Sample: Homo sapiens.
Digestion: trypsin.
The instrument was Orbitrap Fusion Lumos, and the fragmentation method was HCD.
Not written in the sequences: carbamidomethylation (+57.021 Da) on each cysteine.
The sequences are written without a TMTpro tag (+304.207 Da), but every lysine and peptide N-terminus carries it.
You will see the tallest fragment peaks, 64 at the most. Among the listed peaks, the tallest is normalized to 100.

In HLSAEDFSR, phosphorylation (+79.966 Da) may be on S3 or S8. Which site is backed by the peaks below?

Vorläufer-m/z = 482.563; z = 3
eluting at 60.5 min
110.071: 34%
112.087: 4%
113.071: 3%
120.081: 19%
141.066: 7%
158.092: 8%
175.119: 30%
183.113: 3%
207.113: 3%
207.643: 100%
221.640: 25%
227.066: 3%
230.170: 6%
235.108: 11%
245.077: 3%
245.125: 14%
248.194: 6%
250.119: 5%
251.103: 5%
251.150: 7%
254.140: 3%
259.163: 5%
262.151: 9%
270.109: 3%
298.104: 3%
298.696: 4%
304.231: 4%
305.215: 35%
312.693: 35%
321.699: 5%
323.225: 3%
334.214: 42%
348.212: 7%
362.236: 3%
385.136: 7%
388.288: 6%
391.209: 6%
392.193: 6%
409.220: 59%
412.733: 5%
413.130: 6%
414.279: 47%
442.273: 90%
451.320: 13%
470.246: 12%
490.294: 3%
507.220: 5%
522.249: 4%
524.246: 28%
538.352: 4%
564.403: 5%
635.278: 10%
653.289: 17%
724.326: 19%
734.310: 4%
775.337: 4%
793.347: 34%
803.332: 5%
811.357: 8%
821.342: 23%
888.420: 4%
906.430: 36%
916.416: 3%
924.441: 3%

When tested against y3 at 409.220, y4 at 524.246 and y6 at 724.326, the placement at S3 holds and the placement at S8 does not. The modified residue is S3: HLS(ph)AEDFSR.

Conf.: high
Annotation: imm. H 110.071, imm. R-NH3 112.087, imm. F 120.081, y1-NH3 158.092, y1 175.119, int(FS-CO) 207.113, b1++ 221.640, int(ED-H2O) 227.066, int(FS) 235.108, int(ED) 245.077, y2-NH3 245.125, y2 262.151, intact tag 305.215, b3-H3PO4++ 312.693, b4-H3PO4++ 348.212, y3-H2O 391.209, y3-NH3 392.193, y3 409.220, b5-H3PO4++ 412.733, a1 414.279, b1 442.273, b6-H3PO4++ 470.246, y4-NH3 507.220, y4 524.246, y5-H2O 635.278, y5 653.289, y6 724.326, y7-H3PO4 793.347, y8-H3PO4 906.430